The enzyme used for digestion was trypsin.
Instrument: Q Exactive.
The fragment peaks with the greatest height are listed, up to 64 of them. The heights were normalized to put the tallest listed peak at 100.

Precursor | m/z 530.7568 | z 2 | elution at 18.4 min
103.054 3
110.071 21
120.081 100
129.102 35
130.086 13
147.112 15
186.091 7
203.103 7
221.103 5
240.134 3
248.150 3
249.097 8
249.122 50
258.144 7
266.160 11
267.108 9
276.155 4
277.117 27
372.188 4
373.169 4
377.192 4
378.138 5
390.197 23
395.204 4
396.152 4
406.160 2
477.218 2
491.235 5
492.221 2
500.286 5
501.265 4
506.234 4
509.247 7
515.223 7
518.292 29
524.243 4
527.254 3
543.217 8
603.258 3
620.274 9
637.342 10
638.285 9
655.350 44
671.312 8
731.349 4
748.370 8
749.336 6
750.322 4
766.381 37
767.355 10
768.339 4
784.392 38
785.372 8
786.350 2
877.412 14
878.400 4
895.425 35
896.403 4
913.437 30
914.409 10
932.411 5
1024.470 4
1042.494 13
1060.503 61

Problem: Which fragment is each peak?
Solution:
y1	147.112
y2	276.155
y3	390.197
y4	518.292
y5	655.350
y6	784.392
y7	913.437
b2	277.117
b3	406.160
b4	543.217
b5	671.312
y1-H2O	129.102
y1-NH3	130.086
y2-H2O	258.144
y3-H2O	372.188
y3-NH3	373.169
y4-H2O	500.286
y4-NH3	501.265
y5-H2O	637.342
y6-H2O	766.381
y7-H2O	895.425
a2	249.122
a4	515.223
p	1060.503
EH-H2O internal	249.097
HK internal	266.160
EH internal	267.108
EHK-H2O internal	377.192
EEH-H2O internal	378.138
EHK internal	395.204
EEH internal	396.152
EHKN internal	509.247
EEHK internal	524.243
imm. H	110.071
imm. F	120.081

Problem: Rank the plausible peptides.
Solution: FEEHKNEK
How sure: very strong, 99%